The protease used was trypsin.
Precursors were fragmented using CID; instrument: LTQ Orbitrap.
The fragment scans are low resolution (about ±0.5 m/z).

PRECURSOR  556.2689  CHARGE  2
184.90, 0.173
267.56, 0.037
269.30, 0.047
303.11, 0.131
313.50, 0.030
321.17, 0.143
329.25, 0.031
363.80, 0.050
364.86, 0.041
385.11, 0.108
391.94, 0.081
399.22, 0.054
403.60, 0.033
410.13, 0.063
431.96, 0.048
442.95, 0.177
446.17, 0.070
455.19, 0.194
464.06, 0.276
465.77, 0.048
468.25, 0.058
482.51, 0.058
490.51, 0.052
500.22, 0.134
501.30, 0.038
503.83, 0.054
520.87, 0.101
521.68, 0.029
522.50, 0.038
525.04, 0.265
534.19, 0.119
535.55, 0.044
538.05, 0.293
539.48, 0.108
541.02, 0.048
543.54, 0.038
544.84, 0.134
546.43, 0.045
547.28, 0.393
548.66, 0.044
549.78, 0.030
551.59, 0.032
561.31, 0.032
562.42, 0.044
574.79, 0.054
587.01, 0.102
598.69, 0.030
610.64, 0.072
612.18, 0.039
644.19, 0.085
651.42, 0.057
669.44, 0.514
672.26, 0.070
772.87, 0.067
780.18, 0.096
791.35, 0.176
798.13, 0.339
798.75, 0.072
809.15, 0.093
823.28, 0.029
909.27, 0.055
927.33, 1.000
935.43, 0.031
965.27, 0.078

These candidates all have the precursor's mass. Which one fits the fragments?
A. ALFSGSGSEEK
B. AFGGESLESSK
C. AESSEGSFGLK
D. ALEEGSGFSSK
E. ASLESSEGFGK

The peptide is ALEEGSGFSSK (D). b and y ions matched in the spectrum: 6 for A, 4 for B, 6 for C, 17 for D and 4 for E.

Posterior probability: 99%
Annotated peaks:
927.33 → y9
669.44 → y7
547.28 → precursor-H2O 2+
798.13 → y8
464.06 → y9 2+
525.04 → y5
455.19 → y9-H2O 2+
442.95 → b4
791.35 → b8
184.90 → b2
321.17 → y3
500.22 → b5
303.11 → y3-H2O
587.01 → b6
520.87 → y10 2+
780.18 → y8-H2O
644.19 → b7
965.27 → b10
468.25 → y4
909.27 → y9-H2O
612.18 → y6
501.30 → b5 13C